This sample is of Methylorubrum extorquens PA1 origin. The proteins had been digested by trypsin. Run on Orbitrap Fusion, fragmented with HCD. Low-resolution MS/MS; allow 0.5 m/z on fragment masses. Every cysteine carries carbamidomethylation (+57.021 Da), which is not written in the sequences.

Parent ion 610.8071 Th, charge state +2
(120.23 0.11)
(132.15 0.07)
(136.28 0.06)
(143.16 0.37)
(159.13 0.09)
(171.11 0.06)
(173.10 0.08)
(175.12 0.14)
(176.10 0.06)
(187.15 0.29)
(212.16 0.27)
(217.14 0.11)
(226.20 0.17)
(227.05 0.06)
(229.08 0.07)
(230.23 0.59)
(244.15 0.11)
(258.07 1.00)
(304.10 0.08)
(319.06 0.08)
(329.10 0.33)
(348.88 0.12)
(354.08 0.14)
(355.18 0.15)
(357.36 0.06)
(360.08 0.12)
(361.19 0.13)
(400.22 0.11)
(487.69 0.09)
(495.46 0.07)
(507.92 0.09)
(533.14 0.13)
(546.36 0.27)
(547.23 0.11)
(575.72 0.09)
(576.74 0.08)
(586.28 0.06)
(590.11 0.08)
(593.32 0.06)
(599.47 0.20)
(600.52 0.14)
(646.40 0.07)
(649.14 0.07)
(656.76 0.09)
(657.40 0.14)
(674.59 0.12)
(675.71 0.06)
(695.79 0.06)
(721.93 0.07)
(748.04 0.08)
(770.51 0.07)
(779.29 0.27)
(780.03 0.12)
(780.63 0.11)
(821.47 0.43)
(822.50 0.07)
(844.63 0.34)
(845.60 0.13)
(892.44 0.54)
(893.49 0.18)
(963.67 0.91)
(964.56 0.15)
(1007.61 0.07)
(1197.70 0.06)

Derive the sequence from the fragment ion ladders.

Precursor record: m/z 610.8071 | charge 2+ | neutral mass 1219.600 Da.

y ions, from the C-terminus, starting at water plus a proton (19.018):
y1 175.12: +156.10 = R
y2 304.10: +128.98 = E
y4 546.36: +242.26 = maybe E + L/I, or K/Q + N; order not shown
y5 674.59: +128.23 = K/Q
y6 821.47: +146.88 = F
y7 892.44: +70.97 = A
y8 963.67: +71.23 = A
Final y -> MH+: 256.94 = maybe A + W, or C(+57.02) + P, or E + K/Q, or R + T; order not shown

b series, N-terminal end first, starting from the mass of a proton (1.007):
b2 258.07: +257.06 = maybe A + W, or C(+57.02) + P, or E + K/Q, or R + T; order not shown
b3 329.10: +71.03 = A
b4 400.22: +71.12 = A

Together the steps give {257.06}AAF(K/Q){242.26}ER, with each open stretch written as its mass.

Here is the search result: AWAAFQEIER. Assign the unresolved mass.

AW accounts for the 257.06 gap (calc. 257.116).
EI accounts for the 242.26 gap (calc. 242.127).
Its calculated mass is 1219.599 Da, and the precursor gives 1219.600.

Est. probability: 99%
Peak annotations: F immonium (120.23); W immonium (159.13); y1 (175.12); a2 (230.23); b2 (258.07); y2 (304.10); b3 (329.10); b4 (400.22); y4 (546.36); b6-18 or y5-17 (657.40); y5 (674.59); y5 isotope (675.71); y6 (821.47); y6 isotope (822.50); y7 (892.44); y7 isotope (893.49); y8 (963.67); y8 isotope (964.56)